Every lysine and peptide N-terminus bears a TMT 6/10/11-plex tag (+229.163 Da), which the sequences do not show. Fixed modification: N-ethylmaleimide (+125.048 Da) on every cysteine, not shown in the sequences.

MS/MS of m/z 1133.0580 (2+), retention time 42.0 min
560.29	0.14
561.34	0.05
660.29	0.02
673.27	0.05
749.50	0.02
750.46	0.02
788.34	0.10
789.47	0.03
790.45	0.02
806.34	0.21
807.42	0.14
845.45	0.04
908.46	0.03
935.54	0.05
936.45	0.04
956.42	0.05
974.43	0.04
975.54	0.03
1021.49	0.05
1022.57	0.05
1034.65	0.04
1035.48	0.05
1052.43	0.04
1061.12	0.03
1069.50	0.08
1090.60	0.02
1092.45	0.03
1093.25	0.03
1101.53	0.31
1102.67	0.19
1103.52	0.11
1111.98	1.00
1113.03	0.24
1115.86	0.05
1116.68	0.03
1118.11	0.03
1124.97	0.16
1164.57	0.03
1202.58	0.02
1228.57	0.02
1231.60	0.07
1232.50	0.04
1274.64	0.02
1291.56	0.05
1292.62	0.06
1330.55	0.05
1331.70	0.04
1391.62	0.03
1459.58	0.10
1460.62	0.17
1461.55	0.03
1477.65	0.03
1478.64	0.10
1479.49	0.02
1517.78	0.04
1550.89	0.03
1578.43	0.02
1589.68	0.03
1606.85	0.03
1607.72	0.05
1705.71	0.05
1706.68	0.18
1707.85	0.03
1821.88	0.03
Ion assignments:
749.50 y5+
806.34 y6+
935.54 y7+
1034.65 y8+
1291.56 y10+
1477.65 y12+
1606.85 y13+
1705.71 y14+
560.29 b3+
788.34 b5+
974.43 b7+
1231.60 b9+
1330.55 b10+
1459.58 b11+
1274.64 y10-NH3+
1460.62 y12-NH3+
1589.68 y13-NH3+
956.42 b7-H2O+
1124.97 prec-NH3++
561.34 b3+ M+1
789.47 b5+ M+1
807.42 y6+ M+1
975.54 b7+ M+1
1232.50 b9+ M+1
1331.70 b10+ M+1
1461.55 y12-NH3+ M+1
Best match: SQDVESVQEVEGPYWQR [0.99]
Modified residues: only the fixed ones
Chemical formula: C96[13C]4H150N25[15N]O34
Calculated mass: 2264.0912 Da
Mass error: +4.5 ppm
Share of listed intensity explained: 36%
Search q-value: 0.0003
Precursor neutral mass: 2264.101 Da

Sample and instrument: This one is from Mus musculus. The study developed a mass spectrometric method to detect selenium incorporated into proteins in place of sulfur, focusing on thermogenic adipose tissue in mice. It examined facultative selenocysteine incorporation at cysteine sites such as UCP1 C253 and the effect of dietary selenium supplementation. Proteolytic enzyme: trypsin. Precursors were fragmented using CID; instrument: LTQ Orbitrap Velos. MS2 resolution: low (0.5 m/z tolerance).